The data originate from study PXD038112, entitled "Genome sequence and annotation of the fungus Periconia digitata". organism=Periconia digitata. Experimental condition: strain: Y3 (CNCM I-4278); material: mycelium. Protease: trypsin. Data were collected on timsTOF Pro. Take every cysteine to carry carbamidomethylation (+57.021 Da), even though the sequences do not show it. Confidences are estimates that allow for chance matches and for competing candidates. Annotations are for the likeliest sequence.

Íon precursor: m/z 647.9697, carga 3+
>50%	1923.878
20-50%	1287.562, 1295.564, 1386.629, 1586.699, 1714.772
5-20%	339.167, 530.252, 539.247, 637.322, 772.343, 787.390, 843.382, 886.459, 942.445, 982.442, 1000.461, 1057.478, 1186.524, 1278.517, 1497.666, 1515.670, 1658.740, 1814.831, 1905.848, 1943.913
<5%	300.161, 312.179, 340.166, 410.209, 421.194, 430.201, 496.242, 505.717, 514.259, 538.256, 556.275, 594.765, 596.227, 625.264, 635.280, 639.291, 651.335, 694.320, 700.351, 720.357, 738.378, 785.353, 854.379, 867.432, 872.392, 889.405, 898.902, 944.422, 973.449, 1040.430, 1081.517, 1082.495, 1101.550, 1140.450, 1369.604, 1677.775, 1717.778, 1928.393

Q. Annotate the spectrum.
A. 514.259 = y4; 772.343 = y6; 843.382 = y7; 942.445 = y8; 1057.478 = y9; 1186.524 = y10; 1287.562 = y11; 1386.629 = y12; 1515.670 = y13; 1586.699 = y14; 1714.772 = y16; 556.275 = b6; 1000.461 = b10; 496.242 = y4-H2O; 1040.430 = y9-NH3; 635.280 = y11-H2O^2; 1369.604 = y12-NH3; 1497.666 = y13-H2O; 785.353 = y14-NH3^2; 898.902 = y17-NH3^2; 339.167 = b4-NH3; 410.209 = b5-NH3; 538.256 = b6-H2O; 539.247 = b6-NH3; 637.322 = b7-H2O; 738.378 = b8-H2O; 982.442 = b10-H2O; 1081.517 = b11-H2O; 1082.495 = b11-NH3; 889.405 = b17-H2O^2

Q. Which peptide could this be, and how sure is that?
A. QVGAAEVTEDVAEEHETK
How sure: high